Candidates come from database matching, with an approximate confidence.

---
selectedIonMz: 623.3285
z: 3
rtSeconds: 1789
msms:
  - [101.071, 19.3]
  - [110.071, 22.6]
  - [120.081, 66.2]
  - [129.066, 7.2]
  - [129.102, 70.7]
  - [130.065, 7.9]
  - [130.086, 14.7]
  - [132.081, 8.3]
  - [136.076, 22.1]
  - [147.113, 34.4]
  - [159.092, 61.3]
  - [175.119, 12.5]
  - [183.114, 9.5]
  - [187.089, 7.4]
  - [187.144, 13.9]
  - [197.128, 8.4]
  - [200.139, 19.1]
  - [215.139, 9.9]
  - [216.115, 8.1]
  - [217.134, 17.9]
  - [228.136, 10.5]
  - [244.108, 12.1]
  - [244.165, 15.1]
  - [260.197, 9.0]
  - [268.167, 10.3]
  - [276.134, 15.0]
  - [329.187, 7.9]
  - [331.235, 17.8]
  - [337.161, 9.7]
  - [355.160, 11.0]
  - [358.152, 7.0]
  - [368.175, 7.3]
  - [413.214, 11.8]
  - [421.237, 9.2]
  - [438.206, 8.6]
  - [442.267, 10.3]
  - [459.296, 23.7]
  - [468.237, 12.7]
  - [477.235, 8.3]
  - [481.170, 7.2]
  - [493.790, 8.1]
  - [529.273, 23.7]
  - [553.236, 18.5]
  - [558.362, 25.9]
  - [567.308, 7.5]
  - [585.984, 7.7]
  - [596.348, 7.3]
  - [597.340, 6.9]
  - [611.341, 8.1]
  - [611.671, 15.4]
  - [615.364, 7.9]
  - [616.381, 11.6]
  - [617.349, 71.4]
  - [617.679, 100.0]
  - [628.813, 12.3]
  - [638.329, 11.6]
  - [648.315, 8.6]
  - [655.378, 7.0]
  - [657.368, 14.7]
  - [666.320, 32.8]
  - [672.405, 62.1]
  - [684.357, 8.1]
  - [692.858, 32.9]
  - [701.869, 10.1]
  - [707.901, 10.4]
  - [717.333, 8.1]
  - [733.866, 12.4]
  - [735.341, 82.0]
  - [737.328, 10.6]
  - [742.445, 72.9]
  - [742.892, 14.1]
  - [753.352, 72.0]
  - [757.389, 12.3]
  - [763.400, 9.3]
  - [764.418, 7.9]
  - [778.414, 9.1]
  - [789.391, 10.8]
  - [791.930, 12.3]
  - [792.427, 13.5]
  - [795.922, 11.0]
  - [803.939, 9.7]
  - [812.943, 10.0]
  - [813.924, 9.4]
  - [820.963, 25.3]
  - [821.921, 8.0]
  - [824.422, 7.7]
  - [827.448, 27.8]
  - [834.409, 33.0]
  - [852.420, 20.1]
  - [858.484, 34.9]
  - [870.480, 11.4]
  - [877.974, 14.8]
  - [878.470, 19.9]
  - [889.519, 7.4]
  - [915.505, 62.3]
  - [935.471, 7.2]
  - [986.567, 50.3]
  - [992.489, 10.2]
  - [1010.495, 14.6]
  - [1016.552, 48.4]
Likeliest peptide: AGAHTDLSVTGWNVQALK
Confidence: 99%
Chemical formula: C82H130N24O26; Precursor error: +2.6 ppm; Explained intensity: 48%; Bond coverage: 15 of 17; From protein: Terpene cyclase/mutase family protein (Amuc_1124, B2UR65); Protein positions: 305-322; Organism: Akkermansia muciniphila; Residues whose order the peaks leave open: A1-G2, A3-H4
Annotated peaks: 735.341 is b8-18; 753.352 is b8; 129.102 is y1-18; 915.505 is y8; 672.405 is y6; 159.092 is imm W; 1016.552 is y9; 858.484 is y7; 147.113 is y1; 834.409 is b9-18; 666.320 is b7; 558.362 is y5; 459.296 is y4; 110.071 is imm H; 852.420 is b9; 101.071 is a2; 200.139 is int. VQ-28; 553.236 is b6; 331.235 is y3; 130.086 is y1-17; 1010.495 is b11; 468.237 is b10-18(2+); 244.108 is int. GW; 413.214 is int. NVQA; 638.329 is a7; 228.136 is int. VQ; 442.267 is y4-17; 992.489 is b11-18; 337.161 is b4; 260.197 is y2; 438.206 is b5; 648.315 is b7-18; 477.235 is b10(2+); 216.115 is int. GW-28; 824.422 is a9; 368.175 is b8-18(2+); 129.066 is b2; 358.152 is int. GWN; 655.378 is y6-17

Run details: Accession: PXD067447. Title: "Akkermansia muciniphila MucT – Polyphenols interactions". Organism of origin: Akkermansia muciniphila ATCC BAA-835. Sample conditions: strain: MucT (ATCC BAA-835); material: cells; medium: basal medium; treatment: vehicle control; time: 21 h. For digestion, trypsin was used. Which instrument and fragmentation? Orbitrap Exploris 480 and HCD.